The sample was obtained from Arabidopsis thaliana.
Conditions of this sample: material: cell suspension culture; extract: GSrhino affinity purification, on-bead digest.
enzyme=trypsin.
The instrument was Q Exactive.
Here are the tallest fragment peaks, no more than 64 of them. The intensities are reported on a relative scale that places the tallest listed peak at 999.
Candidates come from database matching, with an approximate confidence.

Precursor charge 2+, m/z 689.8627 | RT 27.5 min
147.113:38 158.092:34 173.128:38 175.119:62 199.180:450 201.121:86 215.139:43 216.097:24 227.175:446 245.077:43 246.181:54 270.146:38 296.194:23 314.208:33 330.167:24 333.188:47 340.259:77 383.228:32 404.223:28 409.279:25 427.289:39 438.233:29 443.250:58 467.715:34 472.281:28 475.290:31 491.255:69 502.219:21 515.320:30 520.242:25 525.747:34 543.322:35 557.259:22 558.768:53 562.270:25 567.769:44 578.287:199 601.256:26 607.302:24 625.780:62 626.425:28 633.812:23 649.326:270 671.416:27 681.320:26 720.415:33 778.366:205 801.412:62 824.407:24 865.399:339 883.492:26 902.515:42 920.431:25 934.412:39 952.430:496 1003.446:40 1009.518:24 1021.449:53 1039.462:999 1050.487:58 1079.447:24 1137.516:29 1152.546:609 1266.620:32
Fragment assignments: 175.12 is y1 +R, 333.19 is y3 +GT, 404.22 is y4 +A, 491.26 is y5 +S, 578.29 is y6 +S, 649.33 is y7 +A, 778.37 is y8 +E, 865.40 is y9 +S, 952.43 is y10 +S, 1039.46 is y11 +S, 1152.55 is y12 +L, 227.18 is b2 +LL, 340.26 is b3 +L, 427.29 is b4 +S, 158.09 is y1-NH3, 934.41 is y10-H2O, 467.72 is y10-H2O^2, 1021.45 is y11-H2O, 567.77 is y12-H2O^2, 409.28 is b4-H2O, 199.18 is a2, 173.13 is int(LS-CO), 201.12 is int(LS), 216.10 is int(SAG), 296.19 is int(LLS-H2O), 314.21 is int(LLS)
Proposed sequence: LLLSSSEASSAGTR 0.99
Chemical formula: C56H99N17O23; Theoretical neutral mass: 1377.7100 Da; Mass error: +0.6 ppm; Explained intensity: 79%; Backbone bonds with an ion: 11 of 13; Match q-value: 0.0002; Order not fixed by the main ion series: G12-T13